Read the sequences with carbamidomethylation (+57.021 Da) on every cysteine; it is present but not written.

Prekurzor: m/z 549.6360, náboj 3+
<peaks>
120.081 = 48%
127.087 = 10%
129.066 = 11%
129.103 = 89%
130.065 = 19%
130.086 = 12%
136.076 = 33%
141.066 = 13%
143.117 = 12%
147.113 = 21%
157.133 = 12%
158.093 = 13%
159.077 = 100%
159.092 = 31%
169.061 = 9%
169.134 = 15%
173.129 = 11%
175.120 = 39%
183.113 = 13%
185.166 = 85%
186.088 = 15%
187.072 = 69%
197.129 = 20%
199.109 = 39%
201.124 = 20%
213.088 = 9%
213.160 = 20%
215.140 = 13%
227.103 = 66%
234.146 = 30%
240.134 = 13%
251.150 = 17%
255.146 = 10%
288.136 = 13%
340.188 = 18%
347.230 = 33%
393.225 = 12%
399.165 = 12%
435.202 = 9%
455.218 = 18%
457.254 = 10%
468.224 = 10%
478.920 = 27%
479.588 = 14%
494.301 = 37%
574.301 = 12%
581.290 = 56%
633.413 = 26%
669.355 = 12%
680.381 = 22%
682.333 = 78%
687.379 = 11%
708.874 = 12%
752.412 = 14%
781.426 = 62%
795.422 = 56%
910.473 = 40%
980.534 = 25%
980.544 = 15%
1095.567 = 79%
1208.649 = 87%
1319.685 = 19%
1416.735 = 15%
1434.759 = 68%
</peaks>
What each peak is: {"y1 +R": 175.120, "y3 +AF": 393.225, "y5 +GM": 581.290, "y6 +T": 682.333, "y7 +L": 795.422, "y9 +GK": 980.534, "y10 +N(deam)": 1095.567, "y11 +L": 1208.649, "y12^2+ +E": 669.355, "y13 +P": 1434.759, "y13^3+": 478.920, "b2 +VL": 213.160, "y1-17": 158.093, "y12-18": 1319.685, "y13-18": 1416.735, "y13-18^2+": 708.874, "a2": 185.166, "internal LPE": 340.188, "internal PELN(deam)": 455.218, "imm F": 120.081}
Match: VLPELN(deam)GKLTGMAFR
Posterior probability: 99%
Modifications: deamidation on N6
Molecular formula: C74H123N19O21S
Theoretical neutral mass: 1645.8862 Da
Error: +0.0 ppm
Residues the ladder does not order: V1-L2, G7-K8, G11-M12, A13-F14

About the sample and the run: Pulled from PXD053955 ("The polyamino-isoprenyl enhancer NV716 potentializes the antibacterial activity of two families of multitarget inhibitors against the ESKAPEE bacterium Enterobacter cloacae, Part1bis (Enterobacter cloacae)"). Origin (species): Enterobacter cloacae. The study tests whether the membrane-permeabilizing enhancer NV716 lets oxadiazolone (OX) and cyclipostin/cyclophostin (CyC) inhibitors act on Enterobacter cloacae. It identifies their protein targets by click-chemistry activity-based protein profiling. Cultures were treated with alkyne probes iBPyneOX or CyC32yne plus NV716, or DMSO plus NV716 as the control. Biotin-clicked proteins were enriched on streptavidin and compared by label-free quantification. The sample: strain: ATCC 23355; material: cell lysate; extract: streptavidin enrichment of click-labelled proteins. Digestion: trypsin. Data acquired on Q Exactive Plus. Fragment peaks have been charge-reduced to 1+ wherever their charge could be determined.